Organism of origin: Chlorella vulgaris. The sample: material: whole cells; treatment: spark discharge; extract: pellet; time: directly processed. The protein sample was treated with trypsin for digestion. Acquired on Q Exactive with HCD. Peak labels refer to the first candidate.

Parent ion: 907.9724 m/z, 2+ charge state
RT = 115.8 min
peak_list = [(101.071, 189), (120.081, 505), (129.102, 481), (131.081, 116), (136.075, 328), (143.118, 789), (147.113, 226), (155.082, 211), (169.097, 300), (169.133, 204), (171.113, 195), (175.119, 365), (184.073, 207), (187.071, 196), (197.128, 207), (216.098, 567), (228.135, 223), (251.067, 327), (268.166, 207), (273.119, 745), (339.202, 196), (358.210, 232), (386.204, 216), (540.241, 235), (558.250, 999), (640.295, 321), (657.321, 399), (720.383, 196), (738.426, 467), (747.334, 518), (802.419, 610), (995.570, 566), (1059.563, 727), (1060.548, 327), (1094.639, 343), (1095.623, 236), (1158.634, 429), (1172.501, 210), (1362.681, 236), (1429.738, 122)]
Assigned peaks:
y1 +R: 175.119
y7: 802.419
y10 +GSL: 1059.563
y11 +V: 1158.634
y14 +GDV: 1429.738
b2 +(cam)-TG: 216.098
b3 +G: 273.119
b4 +L: 386.204
b6 +GD: 558.250
b7 +V: 657.321
y7-64: 738.426
y11-64: 1094.639
b6-18: 540.241
a1: 131.081
a4: 358.210
int(GGL): 228.135
imm(Q): 101.071
Peptide: (cam)-TGGLGDVVGSLPIAM(ox)AQR 0.35
Neutral mass: 1813.930 Da